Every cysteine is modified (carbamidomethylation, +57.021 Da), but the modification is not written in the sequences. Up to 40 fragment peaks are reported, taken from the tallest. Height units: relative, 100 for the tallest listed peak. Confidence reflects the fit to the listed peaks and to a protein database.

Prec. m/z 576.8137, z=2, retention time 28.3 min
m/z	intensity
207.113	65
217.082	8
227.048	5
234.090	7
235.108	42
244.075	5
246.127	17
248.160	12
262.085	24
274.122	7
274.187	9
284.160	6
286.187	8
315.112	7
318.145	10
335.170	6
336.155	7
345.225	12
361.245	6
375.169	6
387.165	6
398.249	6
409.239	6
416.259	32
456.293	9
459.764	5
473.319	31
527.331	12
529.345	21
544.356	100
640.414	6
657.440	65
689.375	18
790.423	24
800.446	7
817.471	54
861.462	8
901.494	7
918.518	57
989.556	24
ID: YATCIAGLRK
How sure: 99%
PTMs: only the fixed ones
Formula: C50H85N15O14S
Precursor error: +0.6 ppm
Matched intensity: 76%
Bonds covered: 6 of 9
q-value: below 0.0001
Stretches of unproven order: G7-K10
Labelled peaks:
- 207.113: a2+
- 234.090: internal TC-CO
- 235.108: b2+
- 244.075: internal TC-H2O
- 246.127: internal CI-CO
- 262.085: internal TC
- 274.122: internal CI
- 286.187: y2-NH3+
- 318.145: b3-H2O+
- 336.155: b3+
- 375.169: internal TCI
- 398.249: internal AGLR
- 409.239: y7++
- 456.293: y4-NH3+
- 459.764: y8++
- 473.319: y4+
- 527.331: y5-NH3+
- 544.356: y5+
- 640.414: y6-NH3+
- 657.440: y6+
- 800.446: y7-NH3+
- 817.471: y7+
- 901.494: y8-NH3+
- 918.518: y8+
- 989.556: y9+

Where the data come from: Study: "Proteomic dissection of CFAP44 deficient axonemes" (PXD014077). Derived from Leishmania mexicana MHOM/GT/2001/U1103. Experimental condition: strain: MHOM/GT/2001/U1103 Cas9 T7; material: flagellar skeletons (axonemes) of promastigotes; genotype: parental (Cas9 T7); extract: detergent- and salt-insoluble flagellar skeleton fraction. Cleaved with trypsin. Fragment spectra were generated by HCD and measured on Q Exactive.